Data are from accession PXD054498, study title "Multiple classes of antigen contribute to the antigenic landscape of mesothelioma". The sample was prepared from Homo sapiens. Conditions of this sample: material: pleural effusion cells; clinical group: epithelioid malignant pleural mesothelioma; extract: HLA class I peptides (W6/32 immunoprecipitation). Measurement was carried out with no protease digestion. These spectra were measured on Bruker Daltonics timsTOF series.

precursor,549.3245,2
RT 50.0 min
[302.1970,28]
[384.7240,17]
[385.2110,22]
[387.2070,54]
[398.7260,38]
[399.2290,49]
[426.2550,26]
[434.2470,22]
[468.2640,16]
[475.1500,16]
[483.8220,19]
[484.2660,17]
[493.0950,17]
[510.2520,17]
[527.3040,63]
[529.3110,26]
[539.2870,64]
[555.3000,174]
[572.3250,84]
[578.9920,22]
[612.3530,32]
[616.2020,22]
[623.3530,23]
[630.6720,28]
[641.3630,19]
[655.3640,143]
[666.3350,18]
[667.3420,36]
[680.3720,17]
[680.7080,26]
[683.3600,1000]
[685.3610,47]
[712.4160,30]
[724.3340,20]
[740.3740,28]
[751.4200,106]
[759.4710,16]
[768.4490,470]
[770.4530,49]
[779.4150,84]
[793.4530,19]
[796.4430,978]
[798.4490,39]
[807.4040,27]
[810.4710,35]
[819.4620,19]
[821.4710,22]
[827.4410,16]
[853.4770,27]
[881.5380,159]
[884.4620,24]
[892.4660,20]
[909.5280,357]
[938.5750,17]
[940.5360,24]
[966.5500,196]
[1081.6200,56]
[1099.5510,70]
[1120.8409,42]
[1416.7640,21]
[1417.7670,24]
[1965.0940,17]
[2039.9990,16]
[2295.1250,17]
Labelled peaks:
- 387.21: b3
- 484.27: b4
- 555.30: b5
- 683.36: b6
- 796.44: b7
- 398.73: b7++
- 909.53: b8
- 966.55: b9
- 666.34: b6-NH3
- 779.42: b7-NH3
- 527.30: a5
- 655.36: a6
- 768.45: a7
- 881.54: a8
Rank 1: MRVPAQLLGL - 0.99
PTMs: none | Elemental formula: C49H88N14O12S | Calculated mass: 1096.6427 Da | Explained intensity: 72% | Bonds covered: 7 of 9 | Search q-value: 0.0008 | Stretches of unproven order: M1-V3